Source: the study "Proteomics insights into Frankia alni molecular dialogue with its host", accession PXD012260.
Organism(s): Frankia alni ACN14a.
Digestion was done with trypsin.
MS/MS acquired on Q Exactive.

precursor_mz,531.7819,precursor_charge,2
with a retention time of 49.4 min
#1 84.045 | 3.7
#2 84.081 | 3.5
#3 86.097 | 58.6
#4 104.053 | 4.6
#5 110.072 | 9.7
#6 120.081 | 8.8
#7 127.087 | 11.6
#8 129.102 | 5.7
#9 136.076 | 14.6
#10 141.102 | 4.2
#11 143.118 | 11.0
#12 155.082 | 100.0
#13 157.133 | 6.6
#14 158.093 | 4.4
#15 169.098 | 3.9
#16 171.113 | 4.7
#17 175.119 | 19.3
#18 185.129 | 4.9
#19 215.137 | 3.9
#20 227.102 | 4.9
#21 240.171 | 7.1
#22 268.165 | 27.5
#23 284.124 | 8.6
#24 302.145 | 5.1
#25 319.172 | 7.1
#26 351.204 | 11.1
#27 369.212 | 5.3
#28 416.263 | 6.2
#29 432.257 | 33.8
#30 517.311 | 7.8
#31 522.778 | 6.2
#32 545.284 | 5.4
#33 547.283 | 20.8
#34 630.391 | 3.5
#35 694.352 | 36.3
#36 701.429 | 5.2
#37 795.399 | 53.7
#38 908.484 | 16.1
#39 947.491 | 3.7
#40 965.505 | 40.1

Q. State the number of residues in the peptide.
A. The peptide is 10 residues long.

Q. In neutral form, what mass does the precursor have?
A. Taking the proton mass 1.00728 off the m/z and then multiplying by 2 gives 1061.549 Da.

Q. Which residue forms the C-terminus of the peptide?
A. Arginine, symbol R.

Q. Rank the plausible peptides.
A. PGLTFDLSGR (0.99)

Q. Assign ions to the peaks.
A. immonium L/I 86.097; immonium F 120.081; a2 127.087; internal-GL-CO 143.118; b2 155.082; y1-NH3 158.093; internal-GL 171.113; y1 175.119; internal-LT 215.137; a3 240.171; b3 268.165; y3-NH3 302.145; y3 319.172; b4-H2O 351.204; b4 369.212; y4 432.257; parent-H2O++ 522.778; y5 547.283; y6 694.352; y7 795.399; y8 908.484; y9-H2O 947.491; y9 965.505
Probable second peptide in the scan: LAEAPADPEALTGLAR/3 at m/z 532.29, with b2 185.129; y4 416.263; y5 517.311; y6 630.391; y7 701.429